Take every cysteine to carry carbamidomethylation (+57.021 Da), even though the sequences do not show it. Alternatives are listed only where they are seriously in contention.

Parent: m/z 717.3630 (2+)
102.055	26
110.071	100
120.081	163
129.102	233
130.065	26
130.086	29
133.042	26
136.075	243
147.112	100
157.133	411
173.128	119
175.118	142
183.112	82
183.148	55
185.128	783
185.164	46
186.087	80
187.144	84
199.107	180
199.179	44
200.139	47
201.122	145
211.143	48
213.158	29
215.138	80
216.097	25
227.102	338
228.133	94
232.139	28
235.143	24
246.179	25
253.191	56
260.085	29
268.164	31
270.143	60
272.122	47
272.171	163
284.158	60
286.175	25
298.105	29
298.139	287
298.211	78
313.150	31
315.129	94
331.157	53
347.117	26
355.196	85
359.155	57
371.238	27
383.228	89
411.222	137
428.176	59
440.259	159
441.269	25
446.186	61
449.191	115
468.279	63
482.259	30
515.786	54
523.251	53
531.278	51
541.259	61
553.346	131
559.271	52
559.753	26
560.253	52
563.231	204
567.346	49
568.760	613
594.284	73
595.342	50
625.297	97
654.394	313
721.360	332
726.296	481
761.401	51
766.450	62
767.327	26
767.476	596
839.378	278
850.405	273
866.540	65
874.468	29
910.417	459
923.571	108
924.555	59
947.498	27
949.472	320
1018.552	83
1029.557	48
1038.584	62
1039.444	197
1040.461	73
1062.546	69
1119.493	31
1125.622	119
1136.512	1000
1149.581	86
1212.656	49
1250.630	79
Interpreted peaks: 175.118 [y1] | 232.139 [y2] | 449.191 [y4] | 563.231 [y5] | 726.296 [y6] | 839.378 [y7] | 910.417 [y8] | 1136.512 [y10] | 568.760 [y10++] | 625.297 [y11++] | 185.128 [b2] | 298.211 [b3] | 595.342 [b6] | 1119.493 [y10-NH3] | 559.753 [y10-H2O++] | 157.133 [a2] | 567.346 [a6] | 183.148 [internal-LP-CO] | 199.107 [internal-PE-CO] | 211.143 [internal-LP] | 227.102 [internal-PE] | 298.139 [internal-PEA] | 411.222 [internal-LPEA] | 102.055 [imm. E] | 133.042 [imm. C(cam)] | 136.075 [imm. Y]
Plausible peptides: {"ALLPEALYNGCGR": "confident, 99%"}
Modified residues: only the fixed ones | Mass error: -1.3 ppm | Intensity explained: 48% | Backbone bonds with an ion: 9 of 12 | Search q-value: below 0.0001 | Protein: Uncharacterized protein (100116643, A0A7M7LIZ8) | Protein positions: 56-68 | Neutral mass: 1432.711 Da | Residues the ladder does not order: A1-L2, P4-E5, G10-C11

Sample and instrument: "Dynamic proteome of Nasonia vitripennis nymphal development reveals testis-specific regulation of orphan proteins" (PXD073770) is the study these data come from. Sample organism: Nasonia vitripennis. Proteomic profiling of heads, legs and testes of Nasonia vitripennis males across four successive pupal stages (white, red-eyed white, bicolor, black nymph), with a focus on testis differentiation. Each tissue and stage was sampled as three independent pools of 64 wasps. For digestion, trypsin was used. Source instrument: Q Exactive HF.